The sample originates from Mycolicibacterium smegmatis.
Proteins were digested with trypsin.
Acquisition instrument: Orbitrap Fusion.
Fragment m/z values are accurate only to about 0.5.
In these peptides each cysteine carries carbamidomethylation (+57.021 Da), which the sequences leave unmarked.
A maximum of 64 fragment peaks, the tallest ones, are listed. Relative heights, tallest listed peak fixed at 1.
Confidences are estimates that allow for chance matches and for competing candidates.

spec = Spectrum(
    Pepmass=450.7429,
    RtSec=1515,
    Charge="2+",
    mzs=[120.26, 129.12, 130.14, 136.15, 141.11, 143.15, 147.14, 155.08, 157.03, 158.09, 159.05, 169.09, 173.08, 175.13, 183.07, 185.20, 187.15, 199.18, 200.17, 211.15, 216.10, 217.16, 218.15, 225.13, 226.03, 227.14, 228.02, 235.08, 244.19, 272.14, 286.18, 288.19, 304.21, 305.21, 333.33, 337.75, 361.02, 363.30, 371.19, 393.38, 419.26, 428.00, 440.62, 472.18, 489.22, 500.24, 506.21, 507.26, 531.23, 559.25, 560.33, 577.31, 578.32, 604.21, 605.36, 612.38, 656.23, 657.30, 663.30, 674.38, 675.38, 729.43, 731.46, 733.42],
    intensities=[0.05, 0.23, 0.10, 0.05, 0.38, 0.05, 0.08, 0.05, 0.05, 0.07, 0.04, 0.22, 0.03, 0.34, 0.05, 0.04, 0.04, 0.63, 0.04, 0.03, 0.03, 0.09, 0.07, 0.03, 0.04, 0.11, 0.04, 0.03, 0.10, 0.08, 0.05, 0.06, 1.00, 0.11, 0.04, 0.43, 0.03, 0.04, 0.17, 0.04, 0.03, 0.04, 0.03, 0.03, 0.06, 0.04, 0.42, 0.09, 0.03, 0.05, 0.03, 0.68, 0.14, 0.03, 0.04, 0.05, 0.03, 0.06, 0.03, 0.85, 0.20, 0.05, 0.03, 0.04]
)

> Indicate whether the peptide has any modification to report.
No, none to report.

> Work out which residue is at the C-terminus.
Arginine (R)

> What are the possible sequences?
- LLPASDER | 0.99

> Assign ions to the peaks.
158.09 y1-NH3
175.13 y1
199.18 a2
227.14 b2
286.18 y2-H2O
304.21 y2
337.75 y6 2+
419.26 y3
489.22 y4-NH3
506.21 y4
507.26 y4 isotope
559.25 y5-H2O
577.31 y5
578.32 y5 isotope
657.30 y6-NH3
674.38 y6
675.38 y6 isotope

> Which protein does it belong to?
Phosphoenolpyruvate transferase (fbiA, A0QTG2), residues 138 to 145.

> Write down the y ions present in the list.
y1, y2, y3, y4, y5 and y6.

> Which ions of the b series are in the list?
b2.